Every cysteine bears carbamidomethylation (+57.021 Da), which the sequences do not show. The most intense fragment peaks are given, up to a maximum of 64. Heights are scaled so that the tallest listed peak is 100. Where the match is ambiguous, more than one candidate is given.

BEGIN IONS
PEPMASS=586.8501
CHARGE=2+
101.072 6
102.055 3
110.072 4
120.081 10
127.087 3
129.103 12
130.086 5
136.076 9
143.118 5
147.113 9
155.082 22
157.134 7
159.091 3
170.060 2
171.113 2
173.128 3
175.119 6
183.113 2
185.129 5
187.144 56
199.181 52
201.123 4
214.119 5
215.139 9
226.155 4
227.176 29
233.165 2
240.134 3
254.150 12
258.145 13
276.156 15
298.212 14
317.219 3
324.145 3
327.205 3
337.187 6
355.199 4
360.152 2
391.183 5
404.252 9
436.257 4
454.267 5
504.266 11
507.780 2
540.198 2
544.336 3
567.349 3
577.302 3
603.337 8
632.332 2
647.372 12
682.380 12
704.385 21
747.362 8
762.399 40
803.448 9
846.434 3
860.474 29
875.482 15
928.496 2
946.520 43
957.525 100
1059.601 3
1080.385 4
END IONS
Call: IIALN[Deamidated]GSVSGIK
Reliability: 99%
Chemical formula: C52H93N13O17 | Calculated monoisotopic mass: 1171.6812 Da | Mass error: +3.8 ppm | Explained intensity: 37% | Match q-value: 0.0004 | Organism: Trypanosoma brucei | Neutral mass: 1171.686 Da | Order not shown by the fragments: G6-V8, G10-I11
Fragment ions:
ion	m/z
y(1)-H2O	129.103
y(1)-NH3	130.086
y(1)	147.113
a(2)	199.181
b(2)	227.176
int SGI-H2O	240.134
int SGI	258.145
b(3)	298.212
y(3)	317.219
y(4)	404.252
y(7)	647.372
y(8)	762.399
y(9)	875.482
y(10)	946.520
y(11)	1059.601

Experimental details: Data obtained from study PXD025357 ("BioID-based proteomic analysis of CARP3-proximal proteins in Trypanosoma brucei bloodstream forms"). The analysed material came from Trypanosoma brucei. Conditions of this sample: material: cells; time: bloodstream form. Enzyme: trypsin. The mass spectrometer was Q Exactive. Fragments with a clear isotope pattern were recalculated as singly charged ions.